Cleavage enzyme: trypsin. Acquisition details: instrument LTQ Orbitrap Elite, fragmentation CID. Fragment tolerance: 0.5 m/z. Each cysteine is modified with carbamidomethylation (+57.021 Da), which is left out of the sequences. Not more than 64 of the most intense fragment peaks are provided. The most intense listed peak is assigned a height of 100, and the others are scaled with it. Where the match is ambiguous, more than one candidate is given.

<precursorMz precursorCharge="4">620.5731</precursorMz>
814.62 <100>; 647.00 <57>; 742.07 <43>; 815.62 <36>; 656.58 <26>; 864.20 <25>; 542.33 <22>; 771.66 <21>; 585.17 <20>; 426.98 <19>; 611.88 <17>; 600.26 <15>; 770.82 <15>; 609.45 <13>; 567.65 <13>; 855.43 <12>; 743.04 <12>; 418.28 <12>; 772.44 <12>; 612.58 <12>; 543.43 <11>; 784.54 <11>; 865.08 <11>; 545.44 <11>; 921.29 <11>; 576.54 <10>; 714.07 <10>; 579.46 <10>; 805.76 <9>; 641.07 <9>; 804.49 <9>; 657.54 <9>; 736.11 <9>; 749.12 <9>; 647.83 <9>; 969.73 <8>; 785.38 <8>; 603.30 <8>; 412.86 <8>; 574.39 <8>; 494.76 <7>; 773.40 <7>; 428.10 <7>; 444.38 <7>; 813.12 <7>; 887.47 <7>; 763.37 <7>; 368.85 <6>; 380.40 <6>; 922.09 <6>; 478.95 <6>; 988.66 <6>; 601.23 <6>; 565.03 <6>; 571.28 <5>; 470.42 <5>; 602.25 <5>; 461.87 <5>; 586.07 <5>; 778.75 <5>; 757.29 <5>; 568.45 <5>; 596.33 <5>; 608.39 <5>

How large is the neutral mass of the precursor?
2478.263 Da; that is (m/z − 1.00728) times 4.

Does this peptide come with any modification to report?
No.

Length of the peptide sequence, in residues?
22 residues in total.

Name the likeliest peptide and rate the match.
KKPGMPNVSNDLSQKLYATMEK (confidence 99%)

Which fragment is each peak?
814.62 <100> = y(14)++; 647.00 <57> = y(17)+++; 742.07 <43> = y(20)+++ or y(6); 815.62 <36> = unknown; 656.58 <26> = y(11)++; 864.20 <25> = y(15)++; 542.33 <22> = b(5); 771.66 <21> = unknown; 585.17 <20> = b(11)++; 426.98 <19> = b(8)++; 611.88 <17> = unknown; 600.26 <15> = unknown; 770.82 <15> = y(13)++; 609.45 <13> = unknown; 567.65 <13> = unknown; 855.43 <12> = y(7); 743.04 <12> = unknown; 418.28 <12> = unknown; 772.44 <12> = unknown; 612.58 <12> = unknown; 543.43 <11> = unknown; 784.54 <11> = unknown; 865.08 <11> = unknown; 545.44 <11> = unknown; 921.29 <11> = y(16)++; 576.54 <10> = unknown; 714.07 <10> = y(12)++; 579.46 <10> = y(5); 805.76 <9> = unknown; 641.07 <9> = unknown; 804.49 <9> = unknown; 657.54 <9> = unknown; 736.11 <9> = unknown; 749.12 <9> = b(14)++; 647.83 <9> = unknown; 969.73 <8> = y(17)++; 785.38 <8> = unknown; 603.30 <8> = unknown; 412.86 <8> = unknown; 574.39 <8> = unknown; 494.76 <7> = unknown; 773.40 <7> = unknown; 428.10 <7> = unknown; 444.38 <7> = unknown; 813.12 <7> = b(15)++; 887.47 <7> = unknown; 763.37 <7> = unknown; 368.85 <6> = unknown; 380.40 <6> = unknown; 922.09 <6> = unknown; 478.95 <6> = unknown; 988.66 <6> = unknown; 601.23 <6> = unknown; 565.03 <6> = unknown; 571.28 <5> = unknown; 470.42 <5> = unknown; 602.25 <5> = unknown; 461.87 <5> = unknown; 586.07 <5> = unknown; 778.75 <5> = unknown; 757.29 <5> = unknown; 568.45 <5> = unknown; 596.33 <5> = unknown; 608.39 <5> = unknown